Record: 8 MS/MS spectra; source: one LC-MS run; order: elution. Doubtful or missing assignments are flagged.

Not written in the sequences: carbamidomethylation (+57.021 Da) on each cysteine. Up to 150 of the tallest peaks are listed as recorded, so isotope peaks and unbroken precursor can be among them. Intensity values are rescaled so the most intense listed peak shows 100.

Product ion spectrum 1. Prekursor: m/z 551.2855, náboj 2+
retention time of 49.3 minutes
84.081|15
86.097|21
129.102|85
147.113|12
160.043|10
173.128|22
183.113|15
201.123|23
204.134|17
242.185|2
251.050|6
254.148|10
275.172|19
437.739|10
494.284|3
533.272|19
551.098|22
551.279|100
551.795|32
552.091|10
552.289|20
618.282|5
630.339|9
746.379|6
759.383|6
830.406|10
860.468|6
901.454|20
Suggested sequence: VTAAQ[Deamidated]AGHFAK [near certain]
Mass error: -4.5 ppm | Explained intensity: 42% | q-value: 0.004
Peak annotations:
147.113	y1
630.339	y6
759.383	y7
830.406	y8
901.454	y9
201.123	b2
129.102	y1-18
183.113	b2-18
254.148	b3-18
173.128	a2
84.081	K-17 immonium

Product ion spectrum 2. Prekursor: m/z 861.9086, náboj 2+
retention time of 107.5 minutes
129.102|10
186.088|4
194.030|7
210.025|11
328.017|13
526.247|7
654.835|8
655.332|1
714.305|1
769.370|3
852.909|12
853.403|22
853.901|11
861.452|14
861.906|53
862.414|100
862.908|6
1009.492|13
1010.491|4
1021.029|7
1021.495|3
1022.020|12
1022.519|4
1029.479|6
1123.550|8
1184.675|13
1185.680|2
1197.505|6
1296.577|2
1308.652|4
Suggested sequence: ANNN[Deamidated]GKNPSWLSYEK [very likely]
Mass error: +1.0 ppm | Explained intensity: 71%
Peak annotations:
526.247	y4
1009.492	y8
1123.550	y9
1308.652	y11
654.835	y11^2
769.370	y13^2
186.088	b2
714.305	b7
129.102	y1-18
852.909	precursor-18^2
853.403	precursor-17^2
861.906	precursor^2
655.332	y11^2 13C
853.901	precursor-17^2 13C
862.414	precursor^2 13C
1010.491	y8 13C

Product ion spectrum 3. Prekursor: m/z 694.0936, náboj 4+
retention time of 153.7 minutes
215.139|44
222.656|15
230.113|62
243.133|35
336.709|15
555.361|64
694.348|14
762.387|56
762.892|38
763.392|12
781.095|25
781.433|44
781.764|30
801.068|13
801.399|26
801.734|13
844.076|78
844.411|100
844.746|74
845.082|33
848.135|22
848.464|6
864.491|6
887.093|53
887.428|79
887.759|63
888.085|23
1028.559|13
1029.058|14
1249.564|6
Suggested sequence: IEESFQRPFDPTHQAMADLDLRR with an M+1 precursor [very likely]
Explained intensity: 72% | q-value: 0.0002
Peak annotations:
222.656	y3^2
336.709	y5^2
762.387	y13^2
801.068	y20^3
844.076	y21^3
887.093	y22^3
243.133	b2
1249.564	b10
215.139	a2
762.892	y13^2 13C
763.392	y13^2 13C2
801.399	y20^3 13C
801.734	y20^3 13C2
844.411	y21^3 13C
844.746	y21^3 13C2
845.082	y21^3 13C3
887.428	y22^3 13C
887.759	y22^3 13C2
888.085	y22^3 13C3

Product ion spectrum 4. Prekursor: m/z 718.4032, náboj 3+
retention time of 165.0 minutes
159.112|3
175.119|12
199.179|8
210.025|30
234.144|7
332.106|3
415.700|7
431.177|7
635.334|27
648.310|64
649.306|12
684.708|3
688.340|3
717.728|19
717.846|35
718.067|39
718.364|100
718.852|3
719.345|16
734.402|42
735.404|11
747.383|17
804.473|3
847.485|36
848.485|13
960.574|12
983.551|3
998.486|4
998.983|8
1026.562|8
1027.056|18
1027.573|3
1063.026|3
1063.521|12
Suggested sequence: VSDEIKIYDKLLVNSSLSK with an M+2 precursor [near certain]
Explained intensity: 44% | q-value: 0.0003
Peak annotations:
234.144	y2
635.334	y6
734.402	y7
847.485	y8
960.574	y9
804.473	y14^2
1026.562	y18^2
684.708	y18^3
431.177	b4
1063.521	b9
159.112	a2
717.728	precursor^3
332.106	SDE internal
718.067	precursor^3 13C
735.404	y7 13C
848.485	y8 13C
1027.056	y18^2 13C

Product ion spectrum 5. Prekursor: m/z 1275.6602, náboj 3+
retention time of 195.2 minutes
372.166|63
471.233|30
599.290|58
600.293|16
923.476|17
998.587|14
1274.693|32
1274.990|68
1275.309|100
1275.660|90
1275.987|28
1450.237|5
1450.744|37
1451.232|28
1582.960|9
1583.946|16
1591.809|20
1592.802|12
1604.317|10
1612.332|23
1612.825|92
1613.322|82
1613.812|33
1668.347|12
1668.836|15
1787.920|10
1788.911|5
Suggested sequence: SHFVQPNLPQFNDDGGDENKPFLVKPDSLLVNLK with an M+3 precursor [toss-up] / SHFVQPNLPQFNDDGGDEN[Deamidated]KPFLVKPDSLLVNLK with an M+2 precursor [long shot] / SHFVQPNLPQFN[Deamidated]DDGGDENKPFLVKPDSLLVNLK with an M+2 precursor [long shot]
Peak annotations, taking the likeliest candidate:
998.587	y9
1582.960	y14
1450.237	y26^2
1612.332	y29^2
372.166	b3
471.233	b4
599.290	b5
923.476	b8
600.293	b5 13C
1450.744	y26^2 13C
1612.825	y29^2 13C
1613.322	y29^2 13C2
1613.812	y29^2 13C3

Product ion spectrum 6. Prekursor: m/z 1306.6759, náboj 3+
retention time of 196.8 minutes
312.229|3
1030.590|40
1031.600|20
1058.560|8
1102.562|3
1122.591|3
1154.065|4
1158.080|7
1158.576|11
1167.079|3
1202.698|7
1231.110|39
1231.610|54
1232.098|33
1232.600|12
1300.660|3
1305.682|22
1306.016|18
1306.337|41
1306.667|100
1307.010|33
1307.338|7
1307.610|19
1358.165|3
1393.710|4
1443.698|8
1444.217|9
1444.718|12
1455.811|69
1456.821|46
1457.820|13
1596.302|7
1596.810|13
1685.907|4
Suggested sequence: VVILGQDPYHGPGQAHGLCFSVQPGVATPPSLVNIYK with an M+2 precursor [toss-up]
Peak annotations:
1030.590	y9
1202.698	y11
1455.811	y14
1596.302	y30^2
312.229	b3
1122.591	b10
1167.079	b22^2
1231.110	b23^2
1443.698	b28^2
1158.080	b22-18^2
1306.016	precursor^3
1031.600	y9 13C
1158.576	b22-18^2 13C
1231.610	b23^2 13C
1456.821	y14 13C
1457.820	y14 13C2
1596.810	y30^2 13C

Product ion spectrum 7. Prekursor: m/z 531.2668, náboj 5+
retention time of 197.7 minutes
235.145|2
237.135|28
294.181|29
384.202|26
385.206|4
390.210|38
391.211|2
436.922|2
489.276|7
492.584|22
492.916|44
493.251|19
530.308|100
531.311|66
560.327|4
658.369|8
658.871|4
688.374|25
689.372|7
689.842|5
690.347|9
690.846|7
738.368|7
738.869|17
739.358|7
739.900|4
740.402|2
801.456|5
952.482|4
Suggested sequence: GMGN[Deamidated]GDNFKHLYSLADKLGAAVGASR with an M+2 precursor [toss-up] / GMGNGDN[Deamidated]FKHLYSLADKLGAAVGASR with an M+2 precursor [long shot]
Peak annotations, taking the likeliest candidate:
390.210	y4
489.276	y5
688.374	y8
801.456	y9
658.369	y14^2
739.900	y15^2
493.251	y24^5
391.211	y4 13C
658.871	y14^2 13C
689.372	y8 13C
740.402	y15^2 13C

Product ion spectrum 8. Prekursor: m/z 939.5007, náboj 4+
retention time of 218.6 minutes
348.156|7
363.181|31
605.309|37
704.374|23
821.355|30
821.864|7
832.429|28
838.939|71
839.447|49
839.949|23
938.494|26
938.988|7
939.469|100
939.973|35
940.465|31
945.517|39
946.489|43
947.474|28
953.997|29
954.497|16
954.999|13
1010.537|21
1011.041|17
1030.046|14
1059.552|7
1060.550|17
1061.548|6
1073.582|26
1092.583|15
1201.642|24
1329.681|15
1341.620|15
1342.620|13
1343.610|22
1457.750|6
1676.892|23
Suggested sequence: ELKPSPRGELEITDLNNLYLQQQQLQVEIMGR with an M+2 precursor [very likely]
Explained intensity: 36% | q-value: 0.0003
Peak annotations:
363.181	y3
605.309	y5
704.374	y6
832.429	y7
945.517	y8
1073.582	y9
1201.642	y10
1329.681	y11
1457.750	y12
953.997	b17^2
1010.537	b18^2
954.497	b17^2 13C
954.999	b17^2 13C2
1011.041	b18^2 13C

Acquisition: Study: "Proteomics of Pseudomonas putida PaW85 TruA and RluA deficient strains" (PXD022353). Origin (species): Pseudomonas putida KT2440. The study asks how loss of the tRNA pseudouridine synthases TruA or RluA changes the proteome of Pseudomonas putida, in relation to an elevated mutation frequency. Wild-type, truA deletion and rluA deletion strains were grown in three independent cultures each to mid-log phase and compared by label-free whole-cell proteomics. Conditions of this sample: strain: PaW85 (KT2440 isogenic); material: whole cells; genotype: rluA deletion; medium: M9 glucose + casamino acids; time: mid-log phase. Proteins were proteolysed with trypsin. These spectra were measured on LTQ Orbitrap XL.